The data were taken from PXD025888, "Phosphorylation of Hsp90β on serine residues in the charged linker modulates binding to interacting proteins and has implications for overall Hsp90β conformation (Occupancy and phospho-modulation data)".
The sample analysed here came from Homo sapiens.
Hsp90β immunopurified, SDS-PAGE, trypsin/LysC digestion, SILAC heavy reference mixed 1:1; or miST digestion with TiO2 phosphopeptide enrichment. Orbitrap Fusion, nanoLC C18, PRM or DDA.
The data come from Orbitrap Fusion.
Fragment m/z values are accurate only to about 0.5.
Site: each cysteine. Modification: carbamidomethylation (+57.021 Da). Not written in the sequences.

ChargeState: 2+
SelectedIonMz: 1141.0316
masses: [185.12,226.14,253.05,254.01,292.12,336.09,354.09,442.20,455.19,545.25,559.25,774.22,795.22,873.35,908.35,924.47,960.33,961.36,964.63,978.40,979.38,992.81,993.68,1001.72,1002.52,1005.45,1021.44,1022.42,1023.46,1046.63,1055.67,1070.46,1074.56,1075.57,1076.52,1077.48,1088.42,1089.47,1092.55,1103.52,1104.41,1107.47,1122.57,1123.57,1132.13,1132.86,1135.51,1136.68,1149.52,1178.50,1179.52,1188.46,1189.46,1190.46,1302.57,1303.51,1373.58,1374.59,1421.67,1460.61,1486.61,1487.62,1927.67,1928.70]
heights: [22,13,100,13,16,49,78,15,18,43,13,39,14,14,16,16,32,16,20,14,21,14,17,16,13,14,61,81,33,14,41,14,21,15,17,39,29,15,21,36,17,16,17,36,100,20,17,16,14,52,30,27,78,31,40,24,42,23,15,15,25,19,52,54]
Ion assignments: y1 +R[Label:13C(6)15N(4)] (185.12), y5 (545.25), y8 +GGD (774.22), y9 +V (873.35), y10 +S (960.33), y11 +Q (1088.42), y12 +T (1189.46), y13 +L (1302.57), y14 +A (1373.58), y15 +L (1486.61), y19 (1927.67), y19²⁺ (964.63), b2 +DH (253.05), b3 +T (354.09), b7 (795.22), b8 +L (908.35), b9 +A (979.38), b10 +L (1092.55), y11-H2O (1070.46), b3-H2O (336.09), b10-H2O or y21-H2O²⁺ (1074.56), precursor-H2O²⁺ (1132.13), y11 13C (1089.47), y12 13C (1190.46), y13 13C (1303.51), y14 13C (1374.59), y15 13C (1487.62), y19 13C (1928.70)
Leading candidate: DHTPSQELALTQSVGGDSSADR[Label:13C(6)15N(4)] (very strong, 99%)
Chemical formula: C85[13C]6H147N25[15N]4O39 | Calculated mass: 2280.0494 Da | Mass error: -0.3 ppm | Matched intensity: 55% | Protein: N(6)-adenosine-methyltransferase catalytic subunit METTL3 (METTL3, Q86U44) | Location: 346-367 | Species: Homo sapiens | Observed mass: 2280.049 Da | Order taken from the database: D1-H2, P4-E7, G15-D17, S18-D21